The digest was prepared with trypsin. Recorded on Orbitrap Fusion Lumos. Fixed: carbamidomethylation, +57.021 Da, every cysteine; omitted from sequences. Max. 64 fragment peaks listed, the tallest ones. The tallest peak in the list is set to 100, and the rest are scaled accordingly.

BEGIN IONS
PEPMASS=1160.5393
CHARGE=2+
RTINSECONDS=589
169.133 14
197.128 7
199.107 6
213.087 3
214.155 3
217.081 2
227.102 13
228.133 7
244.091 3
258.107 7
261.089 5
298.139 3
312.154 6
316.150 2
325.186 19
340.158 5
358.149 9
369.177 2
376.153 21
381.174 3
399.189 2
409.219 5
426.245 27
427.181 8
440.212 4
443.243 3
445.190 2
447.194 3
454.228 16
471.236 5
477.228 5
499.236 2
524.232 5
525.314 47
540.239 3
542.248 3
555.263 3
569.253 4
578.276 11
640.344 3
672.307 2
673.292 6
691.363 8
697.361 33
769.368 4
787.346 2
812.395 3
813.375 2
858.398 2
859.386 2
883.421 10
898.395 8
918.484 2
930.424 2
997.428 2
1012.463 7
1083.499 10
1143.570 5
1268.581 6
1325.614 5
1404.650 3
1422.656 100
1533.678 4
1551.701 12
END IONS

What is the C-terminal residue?
That is arginine (R).

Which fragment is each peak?
426.245 y4 | 525.314 y5 +V | 640.344 y6 +D | 697.361 y7 +G | 812.395 y8 +D | 883.421 y9 +A | 1012.463 y10 +E | 1083.499 y11 +A | 1268.581 y13 +GQ | 1325.614 y14 +G | 1422.656 y15 +P | 1551.701 y16 +E | 217.081 b2 +ES | 445.190 b4 +LD | 542.248 b5 +P | 769.368 b7 +VQ | 409.219 y4-NH3 | 1404.650 y15-H2O | 1533.678 y16-H2O | 312.154 b3-H2O | 427.181 b4-H2O | 524.232 b5-H2O | 169.133 int. PV-CO | 197.128 int. PV | 199.107 int. EP-CO | 213.087 int. DP | 227.102 int. EP | 228.133 int. VQ | 244.091 int. ADG | 258.107 int. QE | 298.139 int. SLD-H2O | 316.150 int. SLD | 325.186 int. PVQ | 340.158 int. PGGQ | 369.177 int. GDVP | 440.212 int. DPVQ | 454.228 int. PVQE | 540.239 int. PGGQAE

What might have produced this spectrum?
ESLDPVQEPGGQAEADGDVPGPR
Match probability: 99%